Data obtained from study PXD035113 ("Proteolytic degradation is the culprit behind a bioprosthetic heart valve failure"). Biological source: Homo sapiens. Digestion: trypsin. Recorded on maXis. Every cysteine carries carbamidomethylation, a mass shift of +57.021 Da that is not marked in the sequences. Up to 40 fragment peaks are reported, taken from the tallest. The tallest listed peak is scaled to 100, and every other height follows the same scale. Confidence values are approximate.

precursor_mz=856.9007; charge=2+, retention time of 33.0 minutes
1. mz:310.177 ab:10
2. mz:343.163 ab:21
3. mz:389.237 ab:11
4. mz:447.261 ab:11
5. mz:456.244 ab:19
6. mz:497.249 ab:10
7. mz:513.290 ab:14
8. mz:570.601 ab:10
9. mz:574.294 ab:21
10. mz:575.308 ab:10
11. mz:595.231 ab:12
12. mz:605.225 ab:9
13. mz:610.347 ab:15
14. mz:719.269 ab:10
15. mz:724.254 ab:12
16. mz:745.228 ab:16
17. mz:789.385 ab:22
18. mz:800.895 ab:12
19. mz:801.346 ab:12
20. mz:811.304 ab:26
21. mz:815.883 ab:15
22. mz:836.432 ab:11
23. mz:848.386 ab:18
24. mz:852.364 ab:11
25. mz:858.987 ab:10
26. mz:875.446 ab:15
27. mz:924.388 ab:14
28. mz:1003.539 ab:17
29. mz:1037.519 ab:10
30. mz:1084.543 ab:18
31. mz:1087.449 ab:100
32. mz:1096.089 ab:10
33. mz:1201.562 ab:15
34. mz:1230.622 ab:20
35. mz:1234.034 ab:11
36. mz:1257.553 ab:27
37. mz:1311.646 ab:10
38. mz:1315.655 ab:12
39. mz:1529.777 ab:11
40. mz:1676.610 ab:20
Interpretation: VNEIGIYLTDCMER [confident, 99%]
Molecular formula: C72H117N19O25S2
Precursor error: -2.4 ppm
Backbone bonds with an ion: 7 of 13
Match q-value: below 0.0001
Measured neutral mass: 1711.787 Da
Residues the ladder does not order: V1-E3, G5-I6, C11-R14
Marked peaks: 343.163 (b3) | 447.261 (internal-IGIY) | 456.244 (b4) | 595.231 (y4) | 811.304 (y6) | 848.386 (precursor-NH3 2+) | 924.388 (y7) | 1003.539 (b9) | 1087.449 (y8) | 1257.553 (y10)